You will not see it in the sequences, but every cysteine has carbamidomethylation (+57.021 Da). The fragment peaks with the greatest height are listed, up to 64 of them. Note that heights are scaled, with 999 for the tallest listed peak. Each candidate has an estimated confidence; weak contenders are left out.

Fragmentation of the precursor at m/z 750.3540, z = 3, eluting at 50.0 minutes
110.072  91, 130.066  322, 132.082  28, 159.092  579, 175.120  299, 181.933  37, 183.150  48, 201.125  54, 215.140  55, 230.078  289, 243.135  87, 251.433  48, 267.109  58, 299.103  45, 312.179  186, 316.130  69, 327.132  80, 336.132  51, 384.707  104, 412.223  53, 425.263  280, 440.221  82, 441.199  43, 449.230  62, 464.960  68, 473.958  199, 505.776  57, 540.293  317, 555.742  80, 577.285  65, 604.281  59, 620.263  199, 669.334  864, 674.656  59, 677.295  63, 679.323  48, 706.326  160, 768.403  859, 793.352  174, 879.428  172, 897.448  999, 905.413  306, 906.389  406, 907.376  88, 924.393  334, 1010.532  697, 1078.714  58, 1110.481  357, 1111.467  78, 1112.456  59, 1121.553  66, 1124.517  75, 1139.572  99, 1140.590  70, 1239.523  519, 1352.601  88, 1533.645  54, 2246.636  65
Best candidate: DNPIHESMWELEVEDLHR
Probability: 99%
Alternatives: none in contention
Modified residues: none; Formula: C97H145N27O33S; Intensity explained: 85%; Bonds covered: 16 of 17; Protein's organism: Homo sapiens; Observed mass: 2248.040 Da; Residues whose order the peaks leave open: D1-N2
Fragment assignments: 110.072 imm. H, 159.092 imm. W, 175.120 y1, 215.140 EL-CO internal, 230.078 b2, 243.135 EL internal, 267.109 HE internal, 312.179 y2, 316.130 WE internal, 327.132 b3, 384.707 y6²⁺, 412.223 a4, 425.263 y3, 440.221 b4, 449.230 y7²⁺, 505.776 y8²⁺, 540.293 y4, 555.742 b9²⁺, 577.285 b5, 620.263 b10²⁺, 669.334 y5, 706.326 b6, 768.403 y6, 793.352 b7, 879.428 y7-H2O, 897.448 y7, 905.413 y14²⁺, 906.389 b8-H2O, 907.376 b8-NH3, 924.393 b8, 1010.532 y8, 1110.481 b9, 1121.553 y9-H2O, 1139.572 y9, 1239.523 b10, 1352.601 b11

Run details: Organism: Homo sapiens. The method of fragmentation was HCD.